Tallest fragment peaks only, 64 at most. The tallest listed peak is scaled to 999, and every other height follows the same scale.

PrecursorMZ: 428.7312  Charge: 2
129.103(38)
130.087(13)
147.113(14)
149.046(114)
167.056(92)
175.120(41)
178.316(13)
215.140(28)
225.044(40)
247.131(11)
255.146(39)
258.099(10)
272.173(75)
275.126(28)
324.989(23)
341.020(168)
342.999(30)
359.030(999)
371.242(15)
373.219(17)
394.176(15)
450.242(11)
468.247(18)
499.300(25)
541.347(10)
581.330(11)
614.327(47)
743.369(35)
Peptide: LEDNLPR
Certainty: 0.90
Modified residues: none
Chemical formula: C36H61N11O13
Calculated mass: 855.4450 Da
Precursor error: +3.3 ppm
Share of listed intensity explained: 15%
Bond coverage: 5 of 6
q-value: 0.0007
Residues the ladder does not order: N4-L5
Fragment assignments:
129.103(38) n/a
130.087(13) n/a
147.113(14) n/a
149.046(114) n/a
167.056(92) n/a
175.120(41) y1
178.316(13) n/a
215.140(28) a2
225.044(40) n/a
247.131(11) n/a
255.146(39) y2-NH3
258.099(10) n/a
272.173(75) y2
275.126(28) n/a
324.989(23) n/a
341.020(168) n/a
342.999(30) n/a
359.030(999) n/a
371.242(15) n/a
373.219(17) n/a
394.176(15) n/a
450.242(11) n/a
468.247(18) n/a
499.300(25) y4
541.347(10) n/a
581.330(11) n/a
614.327(47) y5
743.369(35) y6

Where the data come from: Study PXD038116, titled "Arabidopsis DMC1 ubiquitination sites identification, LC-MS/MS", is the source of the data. Recorded for this sample: organism: Arabidopsis thaliana; material: recombinant DMC1 protein purified from Escherichia coli; treatment: in vitro ubiquitination assay. The enzyme used for digestion was trypsin. The instrument was Orbitrap Fusion Lumos.